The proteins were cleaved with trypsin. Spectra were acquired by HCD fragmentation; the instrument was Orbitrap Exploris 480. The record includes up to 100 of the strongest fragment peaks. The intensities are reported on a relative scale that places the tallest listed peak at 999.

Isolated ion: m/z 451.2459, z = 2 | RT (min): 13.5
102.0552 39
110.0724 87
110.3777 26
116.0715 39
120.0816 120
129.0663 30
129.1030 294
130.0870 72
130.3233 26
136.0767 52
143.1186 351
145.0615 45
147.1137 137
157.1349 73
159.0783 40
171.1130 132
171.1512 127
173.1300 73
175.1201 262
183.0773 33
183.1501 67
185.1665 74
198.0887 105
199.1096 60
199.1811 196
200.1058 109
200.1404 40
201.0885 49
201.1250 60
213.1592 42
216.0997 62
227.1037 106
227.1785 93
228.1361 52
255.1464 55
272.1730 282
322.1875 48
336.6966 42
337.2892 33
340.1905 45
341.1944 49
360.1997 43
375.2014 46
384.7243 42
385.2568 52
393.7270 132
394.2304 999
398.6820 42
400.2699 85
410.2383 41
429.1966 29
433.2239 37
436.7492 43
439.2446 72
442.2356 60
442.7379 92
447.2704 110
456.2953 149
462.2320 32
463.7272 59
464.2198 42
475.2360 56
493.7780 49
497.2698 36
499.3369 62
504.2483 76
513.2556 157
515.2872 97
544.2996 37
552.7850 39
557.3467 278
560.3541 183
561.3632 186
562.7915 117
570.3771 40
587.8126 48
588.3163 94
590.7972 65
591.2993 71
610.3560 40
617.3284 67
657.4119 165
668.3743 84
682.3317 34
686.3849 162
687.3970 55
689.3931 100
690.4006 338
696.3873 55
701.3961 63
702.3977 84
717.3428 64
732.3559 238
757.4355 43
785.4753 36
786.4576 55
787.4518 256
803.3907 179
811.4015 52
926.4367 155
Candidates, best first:
  GSAETALPR - 0.99
PTMs: none
Elemental formula: C37H64N12O14
Error: +11.9 ppm
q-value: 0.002
Peak assignments: y2 = 272.17, y5 = 557.35, y1 = 175.12, y6 = 686.38, y4 = 456.30, b3-H2O = 198.09, y6-H2O = 668.37, b3 = 216.10, prec-H2O++ = 442.24, y2-NH3 = 255.15, y3 = 385.26, b2 = 145.06, E immonium = 102.06
Probable second peptide in the scan: LPELSGKR, 2+, precursor 450.27. Ions: b3 = 340.19, y4 = 447.27, y5 = 560.35, y6 = 689.39